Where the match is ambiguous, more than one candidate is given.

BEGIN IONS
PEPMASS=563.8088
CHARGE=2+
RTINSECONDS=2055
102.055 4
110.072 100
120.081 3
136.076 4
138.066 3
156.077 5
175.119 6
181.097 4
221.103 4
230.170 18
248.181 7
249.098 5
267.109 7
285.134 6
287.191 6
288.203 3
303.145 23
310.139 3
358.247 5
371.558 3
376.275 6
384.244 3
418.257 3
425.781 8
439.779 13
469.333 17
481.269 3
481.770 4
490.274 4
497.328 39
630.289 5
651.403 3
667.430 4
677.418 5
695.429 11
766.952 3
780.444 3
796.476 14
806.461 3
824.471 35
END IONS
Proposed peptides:
- (tmt)-GPIPTEHF: 99%
Elemental formula: C50[13C]4H80N11[15N]O14
Calculated monoisotopic mass: 1125.6021 Da
Mass error: +0.8 ppm
Explained intensity: 77%
Protein match: ATP synthase subunit beta (ATPase, A0AAF0Z413)
Location: 153-160
Cleavage: one end was not made by the enzyme
Peak labels: E immonium 102.055, H immonium 110.072, F immonium 120.081, cleaved tag 230.170, internal-EH-H2O 249.098, internal-EH 267.109, y2-H2O 285.134, b1 287.191, y2 303.145, b2 384.244, a3 469.333, b7^2 481.269, b3 497.328, y5 630.289, a5 667.430, b5-H2O 677.418, b5 695.429, a6 796.476, b6-H2O 806.461, b6 824.471

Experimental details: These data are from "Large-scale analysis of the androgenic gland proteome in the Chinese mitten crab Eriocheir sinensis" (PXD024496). organism=Eriocheir sinensis. Conditions of this sample: material: androgenic gland. The protease here was trypsin. Run on Q Exactive HF, fragmented with HCD.